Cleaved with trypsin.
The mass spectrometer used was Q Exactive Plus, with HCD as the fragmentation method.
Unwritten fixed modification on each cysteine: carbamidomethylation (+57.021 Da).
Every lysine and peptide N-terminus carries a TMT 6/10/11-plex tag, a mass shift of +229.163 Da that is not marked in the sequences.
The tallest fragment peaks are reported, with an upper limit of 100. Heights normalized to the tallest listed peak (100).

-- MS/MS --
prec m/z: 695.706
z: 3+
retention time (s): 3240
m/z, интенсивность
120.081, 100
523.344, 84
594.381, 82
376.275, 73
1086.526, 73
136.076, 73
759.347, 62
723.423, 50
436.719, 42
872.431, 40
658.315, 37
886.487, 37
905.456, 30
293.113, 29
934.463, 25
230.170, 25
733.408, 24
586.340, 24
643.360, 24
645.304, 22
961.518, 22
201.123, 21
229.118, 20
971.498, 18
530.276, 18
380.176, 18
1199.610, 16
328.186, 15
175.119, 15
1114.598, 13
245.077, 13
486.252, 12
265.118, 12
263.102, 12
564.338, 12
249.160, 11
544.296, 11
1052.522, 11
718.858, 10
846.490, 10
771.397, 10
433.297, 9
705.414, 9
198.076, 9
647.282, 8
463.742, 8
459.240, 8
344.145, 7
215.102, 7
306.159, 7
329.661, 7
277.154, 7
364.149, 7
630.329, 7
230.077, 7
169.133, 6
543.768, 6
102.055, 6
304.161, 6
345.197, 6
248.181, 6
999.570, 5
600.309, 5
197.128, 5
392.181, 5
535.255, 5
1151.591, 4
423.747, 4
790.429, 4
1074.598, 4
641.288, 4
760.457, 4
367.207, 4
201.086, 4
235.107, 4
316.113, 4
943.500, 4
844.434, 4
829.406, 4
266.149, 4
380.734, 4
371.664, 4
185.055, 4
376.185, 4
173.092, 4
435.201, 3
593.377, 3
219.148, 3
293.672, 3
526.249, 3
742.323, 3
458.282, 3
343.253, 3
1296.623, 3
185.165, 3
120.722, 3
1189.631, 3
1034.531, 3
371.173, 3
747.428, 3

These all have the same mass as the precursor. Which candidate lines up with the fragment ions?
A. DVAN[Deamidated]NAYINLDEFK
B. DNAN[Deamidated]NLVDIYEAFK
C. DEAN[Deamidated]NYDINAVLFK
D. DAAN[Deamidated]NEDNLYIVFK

B; DNAN[Deamidated]NLVDIYEAFK. Ion matches (b and y): 4 for A, 16 for B, 3 for C and 3 for D.

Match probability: 98%
Fragment annotation:
376.275 y1 +K
523.344 y2 +F
594.381 y3 +A
723.423 y4 +E
886.487 y5 +Y
999.570 y6 +I
1114.598 y7 +D
345.197 b1 +D
459.240 b2 +N
530.276 b3 +A
645.304 b4 +N[Deamidated]
759.347 b5 +N
872.431 b6 +L
971.498 b7 +V
1086.526 b8 +D
1199.610 b9 +I
705.414 y4-H2O
742.323 b5-NH3
844.434 a6
943.500 a7
173.092 internal EA-CO
201.086 internal EA
201.123 internal DI-CO
215.102 internal VD
229.118 internal DI
230.077 internal N[Deamidated]N
249.160 internal IY-CO
265.118 internal YE-CO
277.154 internal IY
293.113 internal YE
328.186 internal LVD
364.149 internal YEA
392.181 internal DIY
102.055 imm(E)
120.081 imm(F)
136.076 imm(Y)
230.170 cleaved tag